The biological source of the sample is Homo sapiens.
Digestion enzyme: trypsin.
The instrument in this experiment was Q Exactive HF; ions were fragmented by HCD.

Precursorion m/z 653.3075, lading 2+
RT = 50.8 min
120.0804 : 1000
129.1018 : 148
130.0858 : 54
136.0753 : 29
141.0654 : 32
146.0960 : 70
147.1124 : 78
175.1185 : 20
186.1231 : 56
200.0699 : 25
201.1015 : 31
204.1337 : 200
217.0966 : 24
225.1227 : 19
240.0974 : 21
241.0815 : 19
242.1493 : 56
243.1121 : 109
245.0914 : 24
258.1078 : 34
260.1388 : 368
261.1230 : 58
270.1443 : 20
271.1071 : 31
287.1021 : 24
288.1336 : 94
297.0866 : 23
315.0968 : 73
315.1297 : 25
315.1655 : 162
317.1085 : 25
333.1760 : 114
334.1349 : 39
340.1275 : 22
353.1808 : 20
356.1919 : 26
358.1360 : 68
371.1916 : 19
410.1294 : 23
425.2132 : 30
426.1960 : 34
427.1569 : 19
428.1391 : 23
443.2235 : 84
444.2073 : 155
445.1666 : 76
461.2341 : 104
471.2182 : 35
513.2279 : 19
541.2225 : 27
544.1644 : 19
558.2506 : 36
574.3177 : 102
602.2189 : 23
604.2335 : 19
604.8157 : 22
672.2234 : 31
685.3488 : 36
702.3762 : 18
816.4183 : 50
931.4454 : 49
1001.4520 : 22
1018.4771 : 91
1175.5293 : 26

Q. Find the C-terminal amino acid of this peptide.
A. K (lysine).

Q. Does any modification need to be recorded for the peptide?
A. Yes, specifically an acetaldehyde adduct on the N-terminus.

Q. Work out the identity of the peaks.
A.
120.08,imm. F
260.14,a2
204.13,y2
315.17,y3-H2O
444.21,y4-NH3
129.10,y1-H2O
333.18,y3
461.23,y4
574.32,y5
288.13,b2
1018.48,y9
443.22,y4-H2O
147.11,y1
445.17,internal SDNQ
358.14,b3-NH3
186.12,y2-H2O
242.15,internal QL
130.09,y1-NH3
816.42,y7
931.45,y8
685.35,y6-NH3
471.22,internal DNQL
258.11,internal QE
141.07,b1
271.11,b2-NH3
356.19,internal NQL
315.13,internal QEG
317.11,internal SDN
1001.45,y9-NH3
240.10,internal QE-H2O
353.18,internal LQE-H2O
371.19,internal LQE
604.23,b5
702.38,y6

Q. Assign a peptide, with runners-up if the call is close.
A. [Delta:H(2)C(2)]-NFSDNQLQEGK [fairly confident]

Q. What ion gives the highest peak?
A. m/z 120.0804 represents imm. F, namely the immonium ion of phenylalanine.

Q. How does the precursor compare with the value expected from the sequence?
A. The calculated m/z comes out at 653.3071, for an error of +0.6 ppm.

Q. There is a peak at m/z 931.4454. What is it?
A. Peak m/z 931.4454 -> y8: the last 8 residues (DNQLQEGK), charge 1+.

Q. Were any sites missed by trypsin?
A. The peptide contains none.